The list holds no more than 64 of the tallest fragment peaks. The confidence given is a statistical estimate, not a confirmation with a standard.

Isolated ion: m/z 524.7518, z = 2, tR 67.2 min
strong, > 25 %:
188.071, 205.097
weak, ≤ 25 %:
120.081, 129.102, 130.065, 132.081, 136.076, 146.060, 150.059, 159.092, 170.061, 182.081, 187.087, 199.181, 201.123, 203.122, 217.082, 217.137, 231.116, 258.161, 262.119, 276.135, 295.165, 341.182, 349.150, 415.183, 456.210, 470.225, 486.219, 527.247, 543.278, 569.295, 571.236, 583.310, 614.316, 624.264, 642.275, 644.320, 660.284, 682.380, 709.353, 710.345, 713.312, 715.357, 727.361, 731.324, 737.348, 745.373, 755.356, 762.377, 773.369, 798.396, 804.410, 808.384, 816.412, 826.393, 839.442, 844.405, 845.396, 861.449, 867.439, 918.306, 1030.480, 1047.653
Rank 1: ETKDDALAW (prob. 0.90)
Monoisotopic mass: 1047.4873 Da; Precursor mass error: +1.7 ppm; Share of listed intensity explained: 38%; Bonds covered: 3 of 8; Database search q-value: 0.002; Source protein: Pleckstrin homology domain-containing family B member 1 (PLEKHB1, Q9UF11); Position in protein: 111-119; Organism: Homo sapiens; Precursor neutral mass: 1047.489 Da
Annotation:
imm(W): 159.092
y1-H2O: 187.087
y1: 205.097
y2: 276.135
b3-H2O: 341.182
internal DDAL: 415.183
b4-H2O: 456.210
b5-H2O: 571.236
b6-H2O: 642.275
b6: 660.284
a7: 745.373
b7-H2O: 755.356
b7: 773.369
a8: 816.412
b8-H2O: 826.393
b8: 844.405

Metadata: The sample was sourced from Homo sapiens. Experimental condition: material: primary tumor tissue (large intestine); clinical group: colorectal adenocarcinoma; extract: HLA class I peptides (W6/32 immunoprecipitation). No protease was added before measurement. Acquisition was done on Orbitrap Ascend.